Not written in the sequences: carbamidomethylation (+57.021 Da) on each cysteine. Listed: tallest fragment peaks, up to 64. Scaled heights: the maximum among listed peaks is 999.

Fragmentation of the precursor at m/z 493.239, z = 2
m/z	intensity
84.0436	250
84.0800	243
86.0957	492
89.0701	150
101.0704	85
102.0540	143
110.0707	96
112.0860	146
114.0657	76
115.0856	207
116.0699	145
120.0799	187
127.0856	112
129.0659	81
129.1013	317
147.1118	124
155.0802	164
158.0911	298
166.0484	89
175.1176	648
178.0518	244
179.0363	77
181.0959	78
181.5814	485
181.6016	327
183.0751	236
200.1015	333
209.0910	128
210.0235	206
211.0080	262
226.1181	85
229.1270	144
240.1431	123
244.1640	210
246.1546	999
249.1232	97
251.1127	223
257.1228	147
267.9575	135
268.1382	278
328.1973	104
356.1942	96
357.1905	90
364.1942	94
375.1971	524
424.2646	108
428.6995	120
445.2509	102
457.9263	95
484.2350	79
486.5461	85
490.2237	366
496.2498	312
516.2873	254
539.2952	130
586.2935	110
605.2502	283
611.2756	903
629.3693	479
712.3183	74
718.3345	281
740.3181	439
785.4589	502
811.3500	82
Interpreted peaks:
y1 +R: 175.1176
y2 +A: 246.1546
y3 +E: 375.1971
y4 +D: 490.2237
y5 +D: 605.2502
y6 +L: 718.3345
b2 +(-17.03)-QR: 268.1382
b4 +LD: 496.2498
b5 +D: 611.2756
b6 +E: 740.3181
b7 +A: 811.3500
y1-17: 158.0911
y2-17: 229.1270
y3-18: 357.1905
b2-17: 251.1127
b3-17: 364.1942
a1: 84.0436
a2: 240.1431
a6: 712.3183
prec-18(2+): 484.2350
immonium L/I: 86.0957
immonium Q: 101.0704
immonium E: 102.0540
immonium R-17: 112.0860
Call: (-17.03)-QRLDDEAR, probability 99%
Molecular formula: C39H64N14O16
Calculated mass: 984.4625 Da
Explained intensity: 50%
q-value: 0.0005
Protein match: Neurofilament heavy polypeptide (NEFH, P12036)
Residues: 183-190
Protein's organism: Homo sapiens
Residues whose order the peaks leave open: Q1-R2
Probable co-eluting peptide: AQGVLAAQAR (2+), giving b2 200.1015, b3 257.1228, b4 356.1942, y4 445.2509, y5 516.2873, y6 629.3693, y8 785.4589

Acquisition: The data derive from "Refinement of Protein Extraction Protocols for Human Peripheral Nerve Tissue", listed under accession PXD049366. Species of origin: Homo sapiens. Conditions of this sample: material: sural nerve tissue, fresh frozen; extract: RIPA buffer then 8 M urea, Bullet Blender; dose: 600 µg tissue. Cleavage enzyme: trypsin. The spectra come from Orbitrap Eclipse, and fragmentation was by HCD.